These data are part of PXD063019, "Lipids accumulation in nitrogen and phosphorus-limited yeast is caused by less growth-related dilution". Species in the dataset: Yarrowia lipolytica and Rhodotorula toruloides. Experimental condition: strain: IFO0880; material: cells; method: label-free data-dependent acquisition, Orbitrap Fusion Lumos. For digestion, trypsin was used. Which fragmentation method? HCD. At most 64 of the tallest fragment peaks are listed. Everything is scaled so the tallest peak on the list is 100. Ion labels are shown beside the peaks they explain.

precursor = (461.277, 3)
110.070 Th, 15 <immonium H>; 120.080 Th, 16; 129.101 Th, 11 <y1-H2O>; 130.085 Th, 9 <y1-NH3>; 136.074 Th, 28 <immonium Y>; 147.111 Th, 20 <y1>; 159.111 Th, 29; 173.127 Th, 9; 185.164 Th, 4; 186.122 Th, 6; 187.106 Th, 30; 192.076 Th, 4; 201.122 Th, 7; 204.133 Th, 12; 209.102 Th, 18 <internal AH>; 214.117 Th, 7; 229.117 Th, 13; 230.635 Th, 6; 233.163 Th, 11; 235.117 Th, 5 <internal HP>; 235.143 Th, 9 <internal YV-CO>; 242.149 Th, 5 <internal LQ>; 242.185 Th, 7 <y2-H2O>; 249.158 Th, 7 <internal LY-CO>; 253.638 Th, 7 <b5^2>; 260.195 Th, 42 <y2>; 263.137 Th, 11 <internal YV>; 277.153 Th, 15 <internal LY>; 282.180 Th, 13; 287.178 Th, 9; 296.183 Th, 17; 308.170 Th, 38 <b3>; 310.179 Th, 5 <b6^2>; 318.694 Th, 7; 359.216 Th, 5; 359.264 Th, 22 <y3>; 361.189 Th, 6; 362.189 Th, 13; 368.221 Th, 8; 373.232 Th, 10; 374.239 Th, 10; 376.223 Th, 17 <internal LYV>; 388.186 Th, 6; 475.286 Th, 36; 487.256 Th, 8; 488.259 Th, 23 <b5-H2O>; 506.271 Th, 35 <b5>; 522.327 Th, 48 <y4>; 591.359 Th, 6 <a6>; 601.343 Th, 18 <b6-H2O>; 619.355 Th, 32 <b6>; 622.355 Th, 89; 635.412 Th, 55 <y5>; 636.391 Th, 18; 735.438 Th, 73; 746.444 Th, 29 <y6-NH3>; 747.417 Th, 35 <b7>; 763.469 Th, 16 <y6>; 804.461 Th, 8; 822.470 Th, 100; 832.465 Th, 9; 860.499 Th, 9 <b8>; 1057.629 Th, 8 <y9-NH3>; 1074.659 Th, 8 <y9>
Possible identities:
  VAHPTLQLYVLK, 99%
PTMs: none
Molecular formula: C66H108N16O16
Monoisotopic mass: 1380.8129 Da
Bonds covered: 8 of 11
Observed mass: 1380.809 Da